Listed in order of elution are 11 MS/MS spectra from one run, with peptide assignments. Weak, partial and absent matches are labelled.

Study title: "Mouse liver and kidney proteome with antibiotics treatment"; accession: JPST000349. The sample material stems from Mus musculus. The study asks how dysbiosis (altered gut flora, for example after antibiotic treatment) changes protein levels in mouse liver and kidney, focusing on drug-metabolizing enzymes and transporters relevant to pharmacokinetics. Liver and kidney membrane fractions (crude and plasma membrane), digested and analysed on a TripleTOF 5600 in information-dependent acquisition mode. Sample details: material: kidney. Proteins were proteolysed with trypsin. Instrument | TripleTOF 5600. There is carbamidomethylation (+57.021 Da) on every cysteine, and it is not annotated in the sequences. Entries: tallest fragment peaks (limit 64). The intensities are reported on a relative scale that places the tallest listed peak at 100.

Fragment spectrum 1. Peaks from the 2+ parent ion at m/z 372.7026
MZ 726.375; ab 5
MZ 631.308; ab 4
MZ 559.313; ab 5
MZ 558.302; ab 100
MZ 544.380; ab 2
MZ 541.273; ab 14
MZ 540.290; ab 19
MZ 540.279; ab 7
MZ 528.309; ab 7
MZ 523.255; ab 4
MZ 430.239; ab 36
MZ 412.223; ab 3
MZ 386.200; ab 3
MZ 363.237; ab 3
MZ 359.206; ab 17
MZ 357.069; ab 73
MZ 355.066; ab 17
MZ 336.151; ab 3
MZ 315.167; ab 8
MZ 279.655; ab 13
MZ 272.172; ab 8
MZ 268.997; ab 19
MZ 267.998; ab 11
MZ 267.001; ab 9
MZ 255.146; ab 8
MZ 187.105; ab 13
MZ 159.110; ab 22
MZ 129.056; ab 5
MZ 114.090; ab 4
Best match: SVQASPR, probability 95%
Molecular formula: C30H53N11O11; Precursor error: -2.6 ppm; From protein: Sushi domain-containing protein 2 (Susd2, Q9DBX3); Order taken from the database: S1-V2, P6-R7
Fragment annotation: 558.302: y5, 430.239: y4, 159.110: a2, 540.290: y5-H2O, 359.206: y3, 541.273: y5-NH3, 279.655: y5^2, 187.105: b2, 315.167: b3, 255.146: y2-NH3, 272.172: y2, 386.200: b4, 412.223: y4-H2O

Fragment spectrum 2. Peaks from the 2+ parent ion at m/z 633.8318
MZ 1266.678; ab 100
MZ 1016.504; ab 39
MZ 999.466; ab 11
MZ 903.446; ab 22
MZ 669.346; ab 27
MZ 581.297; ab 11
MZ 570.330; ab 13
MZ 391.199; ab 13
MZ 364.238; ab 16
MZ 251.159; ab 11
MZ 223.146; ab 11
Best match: HIIYAPSSHNK, probability 60%
Fragment annotation: 1016.504: y9, 903.446: y8, 364.238: b3

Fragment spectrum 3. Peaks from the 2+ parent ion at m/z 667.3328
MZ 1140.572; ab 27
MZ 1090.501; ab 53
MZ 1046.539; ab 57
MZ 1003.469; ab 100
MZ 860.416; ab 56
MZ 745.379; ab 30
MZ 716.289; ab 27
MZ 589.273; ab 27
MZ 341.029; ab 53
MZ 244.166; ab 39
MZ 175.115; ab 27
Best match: STVSVDREESPK, probability 90%
Molecular formula: C54H92N16O23; Precursor error: -0.8 ppm; From protein: Solute carrier family 22 member 4 (Slc22a4, Q9Z306); Order taken from the database: S1-V5, P11-K12
Fragment annotation: 1003.469: b9, 860.416: y7, 1090.501: b10, 244.166: y2, 745.379: b7, 589.273: b6

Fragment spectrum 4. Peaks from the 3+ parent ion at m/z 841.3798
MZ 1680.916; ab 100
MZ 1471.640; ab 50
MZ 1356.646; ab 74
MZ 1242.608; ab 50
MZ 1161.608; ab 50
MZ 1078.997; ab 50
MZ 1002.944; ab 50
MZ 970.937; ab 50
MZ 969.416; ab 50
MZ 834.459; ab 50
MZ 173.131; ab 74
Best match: SITTDPTM[Oxidation]TSDNGSYFWDRPSK, probability 60%
Fragment annotation: 173.131: a2, 1356.646: y11, 970.937: y17-CH4SO^2, 1002.944: y17^2, 1242.608: y10, 1471.640: y12

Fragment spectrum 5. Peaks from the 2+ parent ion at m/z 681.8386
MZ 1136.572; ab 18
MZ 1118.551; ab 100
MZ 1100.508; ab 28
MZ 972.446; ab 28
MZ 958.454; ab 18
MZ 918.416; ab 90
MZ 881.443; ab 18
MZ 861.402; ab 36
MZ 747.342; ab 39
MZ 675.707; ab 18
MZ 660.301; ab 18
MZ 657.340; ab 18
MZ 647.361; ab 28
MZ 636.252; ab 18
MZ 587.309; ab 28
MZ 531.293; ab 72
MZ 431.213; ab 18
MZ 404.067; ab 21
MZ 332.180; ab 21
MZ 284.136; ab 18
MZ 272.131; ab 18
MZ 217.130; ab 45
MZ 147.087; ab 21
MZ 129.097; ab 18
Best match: MLSLGNSEPWTK, probability 90%
Molecular formula: C60H95N15O19S; Precursor error: -1.7 ppm; From protein: Angiotensin-converting enzyme 2 (Ace2, Q8R0I0); Order taken from the database: M1-L2, S3-L4, N6-E8, P9-K12
Fragment annotation: 1118.551: y10, 918.416: y8, 531.293: y4, 861.402: y7, 431.213: y7^2

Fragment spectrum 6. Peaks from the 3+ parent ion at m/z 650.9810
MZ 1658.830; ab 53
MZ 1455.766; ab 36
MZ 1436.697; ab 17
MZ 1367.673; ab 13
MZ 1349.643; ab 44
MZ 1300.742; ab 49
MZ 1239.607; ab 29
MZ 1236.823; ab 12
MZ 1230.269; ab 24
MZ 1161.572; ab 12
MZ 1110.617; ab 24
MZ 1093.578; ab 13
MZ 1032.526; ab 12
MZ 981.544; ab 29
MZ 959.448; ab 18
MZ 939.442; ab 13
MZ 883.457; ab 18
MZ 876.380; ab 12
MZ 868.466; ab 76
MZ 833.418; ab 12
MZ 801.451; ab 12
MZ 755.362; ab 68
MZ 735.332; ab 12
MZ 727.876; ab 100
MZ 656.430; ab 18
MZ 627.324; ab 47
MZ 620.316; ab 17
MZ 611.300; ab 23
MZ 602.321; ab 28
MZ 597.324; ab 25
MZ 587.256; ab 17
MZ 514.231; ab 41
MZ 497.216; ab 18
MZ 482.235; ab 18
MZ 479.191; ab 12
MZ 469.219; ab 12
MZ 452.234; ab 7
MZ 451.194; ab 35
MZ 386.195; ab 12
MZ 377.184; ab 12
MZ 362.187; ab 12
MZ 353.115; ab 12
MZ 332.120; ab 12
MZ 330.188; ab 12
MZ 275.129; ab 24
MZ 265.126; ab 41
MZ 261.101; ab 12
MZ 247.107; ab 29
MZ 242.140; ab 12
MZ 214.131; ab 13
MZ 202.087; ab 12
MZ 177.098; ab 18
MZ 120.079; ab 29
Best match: EYGFSQEEILQLHSDR, probability 99%
Molecular formula: C85H127N23O30; Precursor error: +4.7 ppm; From protein: Alpha-methylacyl-CoA racemase (Amacr, O09174); Order taken from the database: E1-Y2, G3-F4, L10-Q11, S14-R16
Fragment annotation: 727.876: y12^2, 868.466: y7, 1658.830: y14, 627.324: y5, 514.231: y4, 981.544: y8, 120.079: Imm-F, 497.216: y4-NH3, 620.316: y10^2, 1436.697: y12-H2O, 1093.578: y9-NH3, 1367.673: y11, 332.120: b3-H2O, 377.184: y3, 479.191: b4-H2O

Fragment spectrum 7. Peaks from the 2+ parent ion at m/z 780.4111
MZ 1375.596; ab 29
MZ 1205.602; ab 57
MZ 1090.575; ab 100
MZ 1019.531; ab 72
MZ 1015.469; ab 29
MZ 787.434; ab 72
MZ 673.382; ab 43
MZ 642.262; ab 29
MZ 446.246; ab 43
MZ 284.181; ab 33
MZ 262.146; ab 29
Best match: LAAVDATMNQVLASR, probability 90%
Molecular formula: C65H114N20O22S; Precursor error: -3.9 ppm; From protein: Protein disulfide-isomerase A6 (Pdia6, Q3TML0); Order taken from the database: L1-V4, T7-M8, N9-Q10, V11-R15
Fragment annotation: 1090.575: y10, 787.434: y7, 1019.531: y9, 1205.602: y11, 1015.469: b10

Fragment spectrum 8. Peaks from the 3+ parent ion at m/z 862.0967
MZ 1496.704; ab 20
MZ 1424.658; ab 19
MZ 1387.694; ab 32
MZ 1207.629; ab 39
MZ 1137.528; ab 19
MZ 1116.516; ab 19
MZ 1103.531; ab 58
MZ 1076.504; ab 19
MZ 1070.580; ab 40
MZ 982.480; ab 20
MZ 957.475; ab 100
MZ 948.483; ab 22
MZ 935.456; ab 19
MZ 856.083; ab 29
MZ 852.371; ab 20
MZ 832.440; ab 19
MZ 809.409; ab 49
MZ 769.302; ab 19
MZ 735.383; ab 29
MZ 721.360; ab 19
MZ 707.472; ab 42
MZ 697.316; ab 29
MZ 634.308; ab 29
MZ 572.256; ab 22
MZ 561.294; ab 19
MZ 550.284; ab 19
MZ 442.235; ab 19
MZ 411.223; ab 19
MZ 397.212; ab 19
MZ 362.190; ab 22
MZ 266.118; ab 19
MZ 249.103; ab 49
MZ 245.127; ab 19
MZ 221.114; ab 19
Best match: QHILNDMNPSNLHLFISAYNSR, probability 90%
Molecular formula: C113H174N34O34S; Precursor error: +1.2 ppm; From protein: Protein NDRG1 (Ndrg1, Q62433); Order taken from the database: Q1-I3, L4-D6, M7-L12, F15-I16, S17-R22
Fragment annotation: 957.475: y8, 1103.531: y19^2, 249.103: b2-NH3, 1070.580: y9, 1207.629: y10, 697.316: y6, 856.083: precursor-H2O^3, 1496.704: b13-H2O, 245.127: y2-NH3, 721.360: b6

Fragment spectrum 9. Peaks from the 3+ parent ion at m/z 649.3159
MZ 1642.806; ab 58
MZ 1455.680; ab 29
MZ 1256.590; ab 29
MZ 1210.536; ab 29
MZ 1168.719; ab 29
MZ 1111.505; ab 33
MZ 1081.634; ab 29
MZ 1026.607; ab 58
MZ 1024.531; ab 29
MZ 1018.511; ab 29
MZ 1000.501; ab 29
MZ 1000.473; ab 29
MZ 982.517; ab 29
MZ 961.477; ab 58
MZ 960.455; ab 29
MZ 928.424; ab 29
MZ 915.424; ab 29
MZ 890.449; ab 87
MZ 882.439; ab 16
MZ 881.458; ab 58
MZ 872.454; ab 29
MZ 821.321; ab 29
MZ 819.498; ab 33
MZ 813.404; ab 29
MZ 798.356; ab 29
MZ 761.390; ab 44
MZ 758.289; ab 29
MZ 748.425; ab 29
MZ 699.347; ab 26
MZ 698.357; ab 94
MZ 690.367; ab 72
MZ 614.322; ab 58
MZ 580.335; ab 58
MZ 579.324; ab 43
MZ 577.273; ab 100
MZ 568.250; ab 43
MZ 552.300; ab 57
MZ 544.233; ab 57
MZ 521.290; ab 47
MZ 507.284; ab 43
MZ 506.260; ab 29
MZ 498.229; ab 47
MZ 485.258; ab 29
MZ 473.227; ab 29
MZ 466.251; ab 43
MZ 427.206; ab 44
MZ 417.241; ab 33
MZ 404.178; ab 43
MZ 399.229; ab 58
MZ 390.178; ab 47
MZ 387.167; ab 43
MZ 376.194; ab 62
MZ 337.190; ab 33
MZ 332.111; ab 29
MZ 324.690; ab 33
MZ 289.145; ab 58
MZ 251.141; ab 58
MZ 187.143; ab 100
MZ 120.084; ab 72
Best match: TIYQFQFQEALCQAAK, probability 90%
Molecular formula: C88H132N22O26S; Precursor error: -7.5 ppm; From protein: Angiotensin-converting enzyme 2 (Ace2, Q8R0I0); Order taken from the database: T1-Q4, F5-F7, Q13-K16
Fragment annotation: 187.143: a2, 577.273: y5, 890.449: y8, 690.367: y6, 289.145: y5^2, 761.390: y7, 417.241: y4, 506.260: b4, 1000.501: y9-H2O, 1018.511: y9, 1256.590: b10

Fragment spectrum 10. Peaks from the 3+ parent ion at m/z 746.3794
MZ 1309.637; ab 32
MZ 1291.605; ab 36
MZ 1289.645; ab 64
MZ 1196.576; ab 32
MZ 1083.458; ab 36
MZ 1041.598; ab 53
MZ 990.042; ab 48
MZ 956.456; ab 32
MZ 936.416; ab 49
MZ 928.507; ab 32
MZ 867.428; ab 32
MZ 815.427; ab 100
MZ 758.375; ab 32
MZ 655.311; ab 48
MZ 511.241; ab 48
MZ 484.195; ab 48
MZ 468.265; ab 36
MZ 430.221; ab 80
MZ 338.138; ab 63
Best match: EEGWLAEHMLILGITNPEGK, probability 90%
Molecular formula: C100H157N25O31S; Precursor error: -1.5 ppm; From protein: Phosphoenolpyruvate carboxykinase, cytosolic [GTP] (Pck1, Q9Z2V4); Order taken from the database: G3-M9, G13-K20
Fragment annotation: 815.427: y8, 1041.598: y10, 655.311: b11^2, 990.042: y18^2, 1083.458: b9, 1291.605: b11-H2O, 928.507: y9, 1309.637: b11

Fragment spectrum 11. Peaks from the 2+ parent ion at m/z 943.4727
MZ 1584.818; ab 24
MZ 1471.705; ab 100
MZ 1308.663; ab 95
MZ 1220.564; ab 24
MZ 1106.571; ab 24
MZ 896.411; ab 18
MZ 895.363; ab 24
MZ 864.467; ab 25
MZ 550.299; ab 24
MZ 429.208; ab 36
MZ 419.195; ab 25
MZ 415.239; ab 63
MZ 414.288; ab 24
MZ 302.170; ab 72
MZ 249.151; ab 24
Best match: GMILYSDPADYFVPAVK, probability 90%
Molecular formula: C89H132N18O25S; Precursor error: -1.2 ppm; From protein: Glutamate carboxypeptidase 2 (Folh1, O35409); Order taken from the database: G1-I3, S6-D7, P8-K17
Fragment annotation: 1471.705: y13, 1308.663: y12, 415.239: b4, 1106.571: y10, 1584.818: y14